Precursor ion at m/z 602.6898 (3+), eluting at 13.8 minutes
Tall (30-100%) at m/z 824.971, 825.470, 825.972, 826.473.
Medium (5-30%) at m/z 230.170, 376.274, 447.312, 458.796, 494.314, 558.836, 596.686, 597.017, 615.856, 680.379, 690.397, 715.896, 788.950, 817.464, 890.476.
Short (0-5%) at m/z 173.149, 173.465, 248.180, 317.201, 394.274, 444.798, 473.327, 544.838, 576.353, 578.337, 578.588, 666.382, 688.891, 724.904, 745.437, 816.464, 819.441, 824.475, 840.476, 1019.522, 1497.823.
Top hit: [TMT6plex]-SLK[TMT6plex]EAENEAK[TMT6plex] (confident, 99%)
Matched intensity: 33%
Backbone bonds with an ion: 9 of 9
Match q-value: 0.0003
Source protein: Probable endonuclease LCL3 (CTHT_0013430, G0S1F7)
Organism: Chaetomium thermophilum
Order not shown by the fragments: none
Peaks accounted for: 376.274 -> y1 +K[TMT6plex]; 447.312 -> y2 +A; 576.353 -> y3 +E; 690.397 -> y4 +N; 819.441 -> y5 +E; 890.476 -> y6 +A; 1019.522 -> y7 +E; 688.891 -> y8++ +K[TMT6plex]; 745.437 -> y9++ +L; 317.201 -> b1 +[TMT6plex]-S; 394.274 -> b3++ +LK[TMT6plex]; 458.796 -> b4++ +E; 494.314 -> b5++ +A; 558.836 -> b6++ +E; 615.856 -> b7++ +N; 680.379 -> b8++ +E; 715.896 -> b9++ +A; 596.686 -> precursor-H2O+++; 597.017 -> precursor-NH3+++; 230.170 -> intact tag

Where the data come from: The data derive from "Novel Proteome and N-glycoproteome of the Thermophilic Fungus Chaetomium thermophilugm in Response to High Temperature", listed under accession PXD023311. Source organism: Thermochaetoides thermophila. Conditions of this sample: strain: CGMCC 3.17990; material: mycelium; medium: CCM medium; time: 3 days growth; temperature: 30, 50 and 55 °C mixed in one TMT set; fraction: 12. The proteins underwent trypsin digestion. Spectra were recorded on Q Exactive Plus using HCD fragmentation.